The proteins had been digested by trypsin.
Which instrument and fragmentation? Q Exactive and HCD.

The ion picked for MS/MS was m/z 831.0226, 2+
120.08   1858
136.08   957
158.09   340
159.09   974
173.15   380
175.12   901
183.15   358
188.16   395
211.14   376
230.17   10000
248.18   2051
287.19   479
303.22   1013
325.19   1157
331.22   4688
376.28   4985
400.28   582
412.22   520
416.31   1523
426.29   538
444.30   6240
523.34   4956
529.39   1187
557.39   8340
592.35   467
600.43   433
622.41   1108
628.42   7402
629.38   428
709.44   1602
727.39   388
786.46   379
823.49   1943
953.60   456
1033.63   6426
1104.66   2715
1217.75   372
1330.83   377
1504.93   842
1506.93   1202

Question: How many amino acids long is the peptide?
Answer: 11 residues.

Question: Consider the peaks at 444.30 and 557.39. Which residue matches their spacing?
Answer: The two peaks differ by 113.09; this matches leucine or isoleucine (L/I), residue mass 113.08.

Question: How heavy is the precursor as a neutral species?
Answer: From (m/z − 1.00728) × 2 we get 1660.031 Da.

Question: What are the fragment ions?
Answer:
376.28,y1 +K[+229.1629]
523.34,y2 +F
622.41,y3 +V
709.44,y4 +S
823.49,y5 +N
1033.63,y7 +PL
1104.66,y8 +A
1217.75,y9 +L
1330.83,y10 +L
331.22,b1 +[+229.1629]-T
444.30,b2 +L
557.39,b3 +L
628.42,b4 +A
426.29,b2-H2O
303.22,a1
416.31,a2
529.39,a3
600.43,a4
183.15,int. PL-CO
211.14,int. PL
325.19,int. PLN
412.22,int. PLNS
120.08,Imm-F
230.17,tag ion

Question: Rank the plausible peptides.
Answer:
- [+229.1629]-TLLAPLNSVFK[+229.1629] - 0.99

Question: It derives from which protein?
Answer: Transforming growth factor-beta-induced protein ig-h3 (TGFBI, Q15582), residues 411 to 421.